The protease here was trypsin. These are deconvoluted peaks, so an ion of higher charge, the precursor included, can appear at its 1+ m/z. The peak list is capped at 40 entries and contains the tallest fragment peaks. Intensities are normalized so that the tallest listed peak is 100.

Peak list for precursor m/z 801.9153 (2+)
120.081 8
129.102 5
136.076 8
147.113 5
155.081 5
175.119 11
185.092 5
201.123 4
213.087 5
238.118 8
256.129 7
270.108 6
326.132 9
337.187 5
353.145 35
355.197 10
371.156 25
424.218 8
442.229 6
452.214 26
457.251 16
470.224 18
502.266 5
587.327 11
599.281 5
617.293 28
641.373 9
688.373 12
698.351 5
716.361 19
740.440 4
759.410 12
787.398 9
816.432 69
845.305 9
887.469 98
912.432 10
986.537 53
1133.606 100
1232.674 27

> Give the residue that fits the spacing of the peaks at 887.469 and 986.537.
A difference of 99.068 is observed; it matches valine (V), residue mass 99.068.

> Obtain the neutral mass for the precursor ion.
The m/z less the proton mass (1.00728), all multiplied by 2, is 1601.816 Da.

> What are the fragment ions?
y1 at 175.119 | y6 at 587.327 | y7 at 688.373 | y8 at 759.410 | y9 at 816.432 | y10 at 887.469 | y11 at 986.537 | y12 at 1133.606 | y13 at 1232.674 | b2 at 213.087 | b3 at 270.108 | b4 at 371.156 | b5 at 470.224 | b6 at 617.293 | b7 at 716.361 | b8 at 787.398 | b4-H2O at 353.145 | b5-H2O at 452.214 | b6-H2O at 599.281 | b7-H2O at 698.351 | a2 at 185.092 | a5 at 442.229 | PG internal at 155.081 | TV internal at 201.123 | PGT-H2O internal at 238.118 | PGT internal at 256.129 | PGTV internal at 355.197 | PGTVF internal at 502.266 | imm F at 120.081

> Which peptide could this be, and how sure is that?
DPGTVFVAGATGQAGVR, 0.99

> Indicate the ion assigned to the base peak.
m/z 1133.606 corresponds to y12, i.e. the last 12 residues (FVAGATGQAGVR), charge 1+.

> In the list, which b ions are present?
b2, b3, b4, b5, b6, b7 and b8.